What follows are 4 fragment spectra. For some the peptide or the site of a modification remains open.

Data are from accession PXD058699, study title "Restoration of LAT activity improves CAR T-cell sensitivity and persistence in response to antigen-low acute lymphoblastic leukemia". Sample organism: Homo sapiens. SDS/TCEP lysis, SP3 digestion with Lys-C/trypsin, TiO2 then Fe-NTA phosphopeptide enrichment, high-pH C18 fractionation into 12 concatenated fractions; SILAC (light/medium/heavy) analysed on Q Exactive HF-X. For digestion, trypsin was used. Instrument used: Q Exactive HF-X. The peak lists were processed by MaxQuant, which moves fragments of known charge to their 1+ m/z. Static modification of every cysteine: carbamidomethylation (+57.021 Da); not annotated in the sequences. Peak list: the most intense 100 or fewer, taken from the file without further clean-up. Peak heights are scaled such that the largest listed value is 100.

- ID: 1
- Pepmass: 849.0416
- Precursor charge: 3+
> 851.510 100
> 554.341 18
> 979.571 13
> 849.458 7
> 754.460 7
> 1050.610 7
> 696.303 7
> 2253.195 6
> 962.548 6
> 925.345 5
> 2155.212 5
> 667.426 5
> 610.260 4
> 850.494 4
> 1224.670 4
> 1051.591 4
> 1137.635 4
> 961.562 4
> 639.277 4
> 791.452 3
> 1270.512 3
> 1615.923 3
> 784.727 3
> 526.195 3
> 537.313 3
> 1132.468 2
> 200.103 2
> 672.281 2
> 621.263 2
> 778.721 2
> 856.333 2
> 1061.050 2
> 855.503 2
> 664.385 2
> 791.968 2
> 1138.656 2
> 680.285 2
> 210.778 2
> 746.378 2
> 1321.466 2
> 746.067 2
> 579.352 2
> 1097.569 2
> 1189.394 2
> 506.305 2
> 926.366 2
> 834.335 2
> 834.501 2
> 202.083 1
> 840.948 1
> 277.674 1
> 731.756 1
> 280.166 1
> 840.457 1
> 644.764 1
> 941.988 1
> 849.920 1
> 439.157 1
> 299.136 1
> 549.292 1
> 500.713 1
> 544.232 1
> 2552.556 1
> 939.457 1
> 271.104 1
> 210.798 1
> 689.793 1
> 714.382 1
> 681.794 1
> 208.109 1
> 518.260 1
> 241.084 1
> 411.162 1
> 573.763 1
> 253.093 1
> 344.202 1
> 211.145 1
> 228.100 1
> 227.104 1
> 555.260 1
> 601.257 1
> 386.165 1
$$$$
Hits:
* GDEHSLGCS(ph)PSNSSAQPSLPLYR(+6) (0.95)
Modifications: phosphorylation on S9 and a heavy SILAC label on R23 | Protein match: Ubiquitin carboxyl-terminal hydrolase 54 (USP54, Q70EL1) | Location: 1048-1070 | Order not fixed by the main ion series: G1-H4, S9-N12, P20-L21, Y22-R23
Fragment ions: {"344.20": "y2", "554.34": "y4", "277.67": "y4 2+", "667.43": "y5", "754.46": "y6", "851.51": "y7", "979.57": "y8", "1050.61": "y9", "1137.64": "y10", "1224.67": "y11", "439.16": "b4", "526.20": "b5", "639.28": "b6", "696.30": "b7", "856.33": "b8", "1321.47": "b12", "537.31": "y4-NH3", "834.50": "y7-NH3", "961.56": "y8-H2O", "962.55": "y8-NH3", "621.26": "b6-H2O", "925.35": "b9-H3PO4", "1189.39": "b11-H2O", "411.16": "a4", "200.10": "int(AQ)", "202.08": "int(SN)", "211.15": "int(LP)", "299.14": "int(PSN)"}

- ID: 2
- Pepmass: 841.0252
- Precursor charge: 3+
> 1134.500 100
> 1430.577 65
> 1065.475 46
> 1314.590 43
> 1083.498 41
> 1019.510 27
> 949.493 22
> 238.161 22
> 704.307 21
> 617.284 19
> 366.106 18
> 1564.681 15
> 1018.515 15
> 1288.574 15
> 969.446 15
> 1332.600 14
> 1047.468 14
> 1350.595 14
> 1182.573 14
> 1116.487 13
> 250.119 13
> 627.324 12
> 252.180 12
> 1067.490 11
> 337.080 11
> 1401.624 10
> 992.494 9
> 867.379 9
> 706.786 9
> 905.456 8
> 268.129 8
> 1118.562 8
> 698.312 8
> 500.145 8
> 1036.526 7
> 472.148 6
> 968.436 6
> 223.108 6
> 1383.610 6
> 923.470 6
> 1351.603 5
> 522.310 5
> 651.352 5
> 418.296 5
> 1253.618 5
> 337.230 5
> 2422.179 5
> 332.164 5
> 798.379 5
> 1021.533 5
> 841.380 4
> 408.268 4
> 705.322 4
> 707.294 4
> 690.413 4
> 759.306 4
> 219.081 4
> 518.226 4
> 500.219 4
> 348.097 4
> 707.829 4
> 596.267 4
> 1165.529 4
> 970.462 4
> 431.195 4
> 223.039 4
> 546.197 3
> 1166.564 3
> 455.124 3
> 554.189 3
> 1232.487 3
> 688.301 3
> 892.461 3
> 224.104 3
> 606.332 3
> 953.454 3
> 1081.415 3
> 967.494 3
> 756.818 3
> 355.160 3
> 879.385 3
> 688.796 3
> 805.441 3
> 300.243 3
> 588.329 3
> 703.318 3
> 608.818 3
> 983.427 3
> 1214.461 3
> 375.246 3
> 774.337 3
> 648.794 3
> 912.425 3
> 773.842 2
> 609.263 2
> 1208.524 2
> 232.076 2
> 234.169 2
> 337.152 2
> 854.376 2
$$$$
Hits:
* ACAS(ph)PSAQVEGS(ph)PVAGSDGSQPAVK(+4) (0.65)
* ACASPS(ph)AQVEGS(ph)PVAGSDGSQPAVK(+4) (0.15)
The doubt is over which residue is modified.
Fragment ions (first sequence): {"418.30": "y4", "690.41": "y7", "805.44": "y8", "892.46": "y9", "949.49": "y10", "608.82": "y13 2+", "232.08": "b2", "1081.42": "b10", "969.45": "y20-NH3 2+", "854.38": "b9-H3PO4", "983.43": "b10-H3PO4"}

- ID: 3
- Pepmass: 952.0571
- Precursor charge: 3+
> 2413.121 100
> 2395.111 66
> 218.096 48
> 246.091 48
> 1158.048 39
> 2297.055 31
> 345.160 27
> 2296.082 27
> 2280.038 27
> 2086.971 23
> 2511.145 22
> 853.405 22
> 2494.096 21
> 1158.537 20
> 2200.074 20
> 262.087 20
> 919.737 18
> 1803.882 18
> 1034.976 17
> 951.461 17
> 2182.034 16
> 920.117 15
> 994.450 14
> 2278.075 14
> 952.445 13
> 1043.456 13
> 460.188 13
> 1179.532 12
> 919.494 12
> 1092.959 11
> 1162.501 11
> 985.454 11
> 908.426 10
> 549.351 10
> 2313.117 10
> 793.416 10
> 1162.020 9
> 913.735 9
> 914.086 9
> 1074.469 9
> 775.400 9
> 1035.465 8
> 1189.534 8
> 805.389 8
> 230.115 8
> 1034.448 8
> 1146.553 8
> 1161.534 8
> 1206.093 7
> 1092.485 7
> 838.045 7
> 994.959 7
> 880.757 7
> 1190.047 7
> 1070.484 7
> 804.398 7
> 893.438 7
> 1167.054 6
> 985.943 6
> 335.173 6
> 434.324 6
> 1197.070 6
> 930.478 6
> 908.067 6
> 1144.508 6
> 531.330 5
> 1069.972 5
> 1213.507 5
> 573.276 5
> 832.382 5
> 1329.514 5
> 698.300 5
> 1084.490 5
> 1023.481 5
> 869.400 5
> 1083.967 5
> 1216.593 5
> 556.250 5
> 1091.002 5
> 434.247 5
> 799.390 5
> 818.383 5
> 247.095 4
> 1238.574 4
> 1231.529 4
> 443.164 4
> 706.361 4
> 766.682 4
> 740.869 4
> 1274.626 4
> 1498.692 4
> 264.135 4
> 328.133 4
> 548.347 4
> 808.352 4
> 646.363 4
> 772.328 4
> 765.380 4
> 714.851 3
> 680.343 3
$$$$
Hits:
* NMVDLVNT(ph)H(ox)HLHS(ph)SSDDEDDRLK at M+1 (0.85)
* NMVDLVNT(ph)HH(ox)LHS(ph)SSDDEDDRLK at M+1 (0.10)
The doubt is over which residue is modified.
Modifications: phosphorylation on T8, oxidation on H9 and phosphorylation on S13 | Protein match: Serine/threonine-protein phosphatase 6 regulatory subunit 1 (PPP6R1, Q9UPN7) | Location: 517-539 | Order not fixed by the main ion series: N1-M2, V6-S13, S15-D17, D20-K23
Fragment ions (first sequence): {"531.33": "y4", "646.36": "y5", "775.40": "y6", "1092.49": "y9", "1179.53": "y10", "246.09": "b2", "345.16": "b3", "460.19": "b4", "573.28": "b5", "1074.47": "y9-H2O", "1162.50": "y10-NH3", "1329.51": "y11-NH3", "1498.69": "y13-H3PO4", "818.38": "y14-H3PO4 2+", "328.13": "b3-NH3", "443.16": "b4-NH3", "556.25": "b5-NH3", "218.10": "a2", "247.10": "b2 M+1"}

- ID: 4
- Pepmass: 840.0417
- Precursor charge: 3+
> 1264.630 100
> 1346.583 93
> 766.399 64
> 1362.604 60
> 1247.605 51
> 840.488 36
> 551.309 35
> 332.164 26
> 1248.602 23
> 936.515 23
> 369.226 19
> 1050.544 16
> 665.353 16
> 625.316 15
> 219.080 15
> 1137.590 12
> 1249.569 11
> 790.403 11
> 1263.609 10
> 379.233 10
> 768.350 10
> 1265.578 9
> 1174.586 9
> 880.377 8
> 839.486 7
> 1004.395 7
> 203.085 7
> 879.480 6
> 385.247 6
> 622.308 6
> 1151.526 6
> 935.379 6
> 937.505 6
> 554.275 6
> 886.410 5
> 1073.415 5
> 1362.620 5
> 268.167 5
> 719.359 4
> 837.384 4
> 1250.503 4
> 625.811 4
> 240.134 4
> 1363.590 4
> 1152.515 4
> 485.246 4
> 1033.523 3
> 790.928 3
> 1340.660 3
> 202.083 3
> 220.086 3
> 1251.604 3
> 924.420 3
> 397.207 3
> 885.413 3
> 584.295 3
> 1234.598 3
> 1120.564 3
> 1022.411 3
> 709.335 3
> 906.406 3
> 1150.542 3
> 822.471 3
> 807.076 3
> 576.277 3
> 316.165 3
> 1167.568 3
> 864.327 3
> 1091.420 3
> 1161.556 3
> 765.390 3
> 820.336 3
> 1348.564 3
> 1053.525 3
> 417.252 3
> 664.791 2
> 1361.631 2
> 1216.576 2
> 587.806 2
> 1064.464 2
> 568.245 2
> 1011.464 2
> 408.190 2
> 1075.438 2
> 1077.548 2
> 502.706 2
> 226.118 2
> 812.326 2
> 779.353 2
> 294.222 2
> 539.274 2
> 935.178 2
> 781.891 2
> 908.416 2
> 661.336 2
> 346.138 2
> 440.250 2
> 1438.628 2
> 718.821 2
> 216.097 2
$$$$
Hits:
* FTVHS(ph)PDASSGTNSNGITNPCIR(+6) (0.95)
Modifications: phosphorylation on S5 and a heavy SILAC label on R23 | Protein match: Protein aurora borealis (BORA, Q6PGQ7) | Location: 295-317 | Order not fixed by the main ion series: F1-H4, S5-P6, S10-T12, P20-C21, I22-R23
Fragment ions: {"294.22": "y2", "551.31": "y4", "665.35": "y5", "766.40": "y6", "879.48": "y7", "440.25": "y7 2+", "936.52": "y8", "1050.54": "y9", "1137.59": "y10", "1251.60": "y11", "885.41": "y17 2+", "485.25": "b4", "864.33": "b7", "935.38": "b8", "1022.41": "b9", "820.34": "b16 2+", "1033.52": "y9-NH3", "1120.56": "y10-NH3", "1234.60": "y11-NH3", "554.28": "b5-H3PO4", "837.38": "b8-H3PO4", "924.42": "b9-H3PO4", "1004.40": "b9-H2O", "502.71": "b9-H2O 2+", "1011.46": "b10-H3PO4", "1091.42": "b10-H2O"}